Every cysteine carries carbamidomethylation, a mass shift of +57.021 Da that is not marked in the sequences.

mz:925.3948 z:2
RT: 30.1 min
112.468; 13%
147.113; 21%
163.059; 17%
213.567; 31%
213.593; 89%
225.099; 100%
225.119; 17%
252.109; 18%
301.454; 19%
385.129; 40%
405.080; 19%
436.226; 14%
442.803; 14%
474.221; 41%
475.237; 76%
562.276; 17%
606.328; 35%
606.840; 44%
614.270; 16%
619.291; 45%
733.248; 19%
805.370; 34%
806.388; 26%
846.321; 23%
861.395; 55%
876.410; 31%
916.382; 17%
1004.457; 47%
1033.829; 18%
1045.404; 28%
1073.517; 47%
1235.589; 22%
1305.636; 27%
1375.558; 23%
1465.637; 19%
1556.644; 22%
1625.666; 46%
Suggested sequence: SHCCSTLGAAWGSPCAK
Match probability: 0.99
Share of listed intensity explained: 55% | Bond coverage: 12 of 16 | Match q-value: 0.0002 | From protein: Fibrillin-1 (fbn1, A0AC58HW06) | Residues: 914-930 | Protein's organism: Danio rerio | Measured neutral mass: 1848.775 Da
Assignments:
147.113: y1
225.099: b2
385.129: b3
474.221: y9²⁺
475.237: y4
562.276: y5
619.291: y6
733.248: b6
805.370: y7
846.321: b7
876.410: y8
916.382: precursor-H2O²⁺
1004.457: y10
1045.404: b10
1305.636: y13
1375.558: b13
1465.637: y14
1625.666: y15

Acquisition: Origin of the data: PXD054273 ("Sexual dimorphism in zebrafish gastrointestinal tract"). Organism(s): Danio rerio. Sample conditions: material: gastrointestinal tract. The digestion used trypsin. Run on Q Exactive HF, fragmented with HCD.